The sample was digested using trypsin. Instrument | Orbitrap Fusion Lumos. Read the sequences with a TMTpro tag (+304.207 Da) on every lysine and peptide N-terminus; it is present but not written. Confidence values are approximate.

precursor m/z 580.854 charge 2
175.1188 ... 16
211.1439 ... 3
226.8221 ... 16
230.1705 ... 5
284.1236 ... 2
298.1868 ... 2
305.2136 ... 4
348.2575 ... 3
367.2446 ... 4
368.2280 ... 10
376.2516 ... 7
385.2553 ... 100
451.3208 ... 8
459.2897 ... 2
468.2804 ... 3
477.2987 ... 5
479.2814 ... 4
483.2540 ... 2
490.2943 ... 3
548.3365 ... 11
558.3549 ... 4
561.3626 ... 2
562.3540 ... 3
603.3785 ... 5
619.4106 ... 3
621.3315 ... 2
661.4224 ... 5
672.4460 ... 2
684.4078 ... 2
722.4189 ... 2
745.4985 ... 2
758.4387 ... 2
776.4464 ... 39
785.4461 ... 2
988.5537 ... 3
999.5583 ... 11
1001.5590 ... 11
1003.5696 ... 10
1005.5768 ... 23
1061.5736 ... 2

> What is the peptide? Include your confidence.
ATAIDPLR, probability 0.98

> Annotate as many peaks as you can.
y1 +R = 175.1188; y3 +PL = 385.2553; y6 +AID = 684.4078; y7 +T = 785.4461; b1 +A = 376.2516; b2 +T = 477.2987; b3 +A = 548.3365; b4 +I = 661.4224; b5 +D = 776.4464; y3-H2O = 367.2446; y3-NH3 = 368.2280; y4-NH3 = 483.2540; b2-H2O = 459.2897; b5-H2O = 758.4387; a1 = 348.2575; int(PL) = 211.1439; intact tag = 305.2136

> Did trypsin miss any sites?
No.

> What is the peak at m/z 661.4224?
Peak at m/z 661.4224, assigned b4: the first 4 residues (ATAI), charge 1+.

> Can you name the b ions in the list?
b1, b2, b3, b4 and b5.

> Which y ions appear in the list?
y1, y3, y6 and y7.